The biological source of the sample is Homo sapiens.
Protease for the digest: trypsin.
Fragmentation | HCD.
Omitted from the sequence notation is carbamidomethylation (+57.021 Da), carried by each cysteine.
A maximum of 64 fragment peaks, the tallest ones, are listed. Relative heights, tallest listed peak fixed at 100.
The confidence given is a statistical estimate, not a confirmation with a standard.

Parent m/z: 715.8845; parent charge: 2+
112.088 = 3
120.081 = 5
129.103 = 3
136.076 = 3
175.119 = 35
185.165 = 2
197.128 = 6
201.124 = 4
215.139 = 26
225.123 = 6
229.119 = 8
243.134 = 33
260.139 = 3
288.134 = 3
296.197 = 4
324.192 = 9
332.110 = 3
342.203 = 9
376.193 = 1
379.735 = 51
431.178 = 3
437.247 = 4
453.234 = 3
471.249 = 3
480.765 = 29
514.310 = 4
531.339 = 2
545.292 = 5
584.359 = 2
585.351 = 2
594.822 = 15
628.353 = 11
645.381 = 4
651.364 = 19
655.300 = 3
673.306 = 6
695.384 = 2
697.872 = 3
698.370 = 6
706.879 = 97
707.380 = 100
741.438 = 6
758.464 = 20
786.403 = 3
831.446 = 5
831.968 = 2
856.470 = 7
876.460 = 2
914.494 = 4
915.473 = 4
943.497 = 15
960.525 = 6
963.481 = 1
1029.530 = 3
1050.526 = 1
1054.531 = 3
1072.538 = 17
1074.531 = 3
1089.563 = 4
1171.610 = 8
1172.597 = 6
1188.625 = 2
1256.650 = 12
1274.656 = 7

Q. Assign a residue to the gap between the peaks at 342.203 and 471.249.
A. Taking the difference yields 129.046, in agreement with glutamate (E), residue mass 129.043.

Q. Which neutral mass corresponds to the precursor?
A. Mass (neutral) 1429.754 Da, computed as (m/z − 1.00728) × 2.

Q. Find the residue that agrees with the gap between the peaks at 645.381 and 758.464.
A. Difference 113.083, in line with leucine or isoleucine (L/I) (residue mass 113.084).

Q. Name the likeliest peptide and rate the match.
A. Q[+0.9840]LVESDINSLRR
Assignment confidence: 0.99

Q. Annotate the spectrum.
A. 707.380 is p-H2O++ isotope, 706.879 is p-H2O++, 379.735 is y6++, 175.119 is y1+, 243.134 is b2+, 480.765 is y8++, 215.139 is a2+, 758.464 is y6+, 651.364 is y11++, 1072.538 is y9-NH3+, 594.822 is y10++, 943.497 is y8-NH3+, 1256.650 is b11+, 628.353 is y5-NH3+, 342.203 is b3+, 324.192 is b3-H2O+, 229.119 is VE internal, 1171.610 is y10-NH3+, 856.470 is y7-NH3+, 960.525 is y8+, 741.438 is y6-NH3+, 673.306 is b6+, 225.123 is b2-H2O+, 545.292 is y9++, 1089.563 is y9+, 201.124 is SL internal, 514.310 is y4-NH3+, 437.247 is y7++, 645.381 is y5+, 453.234 is b4-H2O+, 471.249 is b4+, 431.178 is VESD internal, 112.088 is immonium R-NH3, 332.110 is ESD internal, 655.300 is b6-H2O+, 1188.625 is y10+, 531.339 is y4+

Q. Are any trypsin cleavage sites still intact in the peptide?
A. 1 missed, following R11.